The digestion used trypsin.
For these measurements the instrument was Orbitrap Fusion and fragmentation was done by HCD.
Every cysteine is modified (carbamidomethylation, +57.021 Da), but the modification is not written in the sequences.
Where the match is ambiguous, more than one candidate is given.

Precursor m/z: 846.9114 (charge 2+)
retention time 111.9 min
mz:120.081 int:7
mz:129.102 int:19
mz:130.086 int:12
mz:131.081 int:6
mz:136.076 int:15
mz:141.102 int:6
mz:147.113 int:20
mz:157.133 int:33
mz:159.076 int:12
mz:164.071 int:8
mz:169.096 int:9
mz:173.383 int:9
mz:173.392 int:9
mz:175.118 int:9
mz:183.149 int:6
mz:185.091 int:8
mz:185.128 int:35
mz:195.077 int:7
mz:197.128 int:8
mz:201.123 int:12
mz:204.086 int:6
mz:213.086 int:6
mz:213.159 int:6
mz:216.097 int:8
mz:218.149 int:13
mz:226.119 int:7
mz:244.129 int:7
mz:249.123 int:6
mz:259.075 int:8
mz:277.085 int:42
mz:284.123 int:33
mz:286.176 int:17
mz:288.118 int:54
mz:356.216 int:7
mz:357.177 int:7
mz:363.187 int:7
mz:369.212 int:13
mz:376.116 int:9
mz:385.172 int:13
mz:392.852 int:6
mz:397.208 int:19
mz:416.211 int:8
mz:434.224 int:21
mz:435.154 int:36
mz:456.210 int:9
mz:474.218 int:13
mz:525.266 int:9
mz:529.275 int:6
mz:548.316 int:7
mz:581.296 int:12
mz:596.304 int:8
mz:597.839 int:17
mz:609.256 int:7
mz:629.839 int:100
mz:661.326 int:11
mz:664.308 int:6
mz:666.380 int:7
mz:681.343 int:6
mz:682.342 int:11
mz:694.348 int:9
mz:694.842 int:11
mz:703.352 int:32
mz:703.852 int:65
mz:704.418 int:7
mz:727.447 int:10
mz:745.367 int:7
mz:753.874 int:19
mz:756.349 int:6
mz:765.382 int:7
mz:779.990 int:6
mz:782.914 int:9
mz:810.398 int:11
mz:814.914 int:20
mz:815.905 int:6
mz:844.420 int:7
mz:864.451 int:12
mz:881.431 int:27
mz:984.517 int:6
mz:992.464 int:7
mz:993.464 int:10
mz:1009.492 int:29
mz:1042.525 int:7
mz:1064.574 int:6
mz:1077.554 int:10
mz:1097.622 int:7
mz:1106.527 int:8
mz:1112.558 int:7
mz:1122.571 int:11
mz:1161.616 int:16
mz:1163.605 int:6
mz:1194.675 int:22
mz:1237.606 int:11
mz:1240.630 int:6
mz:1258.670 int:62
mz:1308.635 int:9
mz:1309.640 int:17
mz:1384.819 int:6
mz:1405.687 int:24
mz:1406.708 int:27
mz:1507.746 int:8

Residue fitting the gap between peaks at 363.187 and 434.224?
Gap: 71.037 | Match: alanine (A) | Residue mass: 71.037

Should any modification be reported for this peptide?
Yes: oxidation on M4 and oxidation on M11.

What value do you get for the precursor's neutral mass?
Applying (m/z − 1.00728) × 2 yields 1691.808 Da.

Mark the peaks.
m/z 129.102: y1-H2O
m/z 130.086: y1-NH3
m/z 131.081: a2
m/z 147.113: y1
m/z 159.076: b2
m/z 244.129: y2-H2O
m/z 286.176: internal IAT
m/z 288.118: b3
m/z 363.187: y3
m/z 416.211: y4-H2O
m/z 434.224: y4
m/z 435.154: b4
m/z 597.839: y12-CH4SO++
m/z 629.839: y12++
m/z 694.348: y6
m/z 694.842: y13-NH3++
m/z 703.352: y13++
m/z 765.382: y7
m/z 814.914: prec-CH4SO++
m/z 864.451: y8
m/z 1064.574: y10
m/z 1097.622: y11-CH4SO
m/z 1161.616: y11
m/z 1194.675: y12-CH4SO
m/z 1258.670: y12

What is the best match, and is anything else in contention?
SAEM(+15.99)PPSIVAM(+15.99)IATDK
Probability correct: 99%

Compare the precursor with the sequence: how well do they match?
Calculation gives m/z 846.9128, hence an error of -1.6 ppm.

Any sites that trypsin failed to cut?
Zero.

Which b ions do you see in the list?
b2, b3 and b4.

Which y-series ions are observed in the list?
y1, y3, y4, y6, y7, y8, y10, y11, y12 and y13.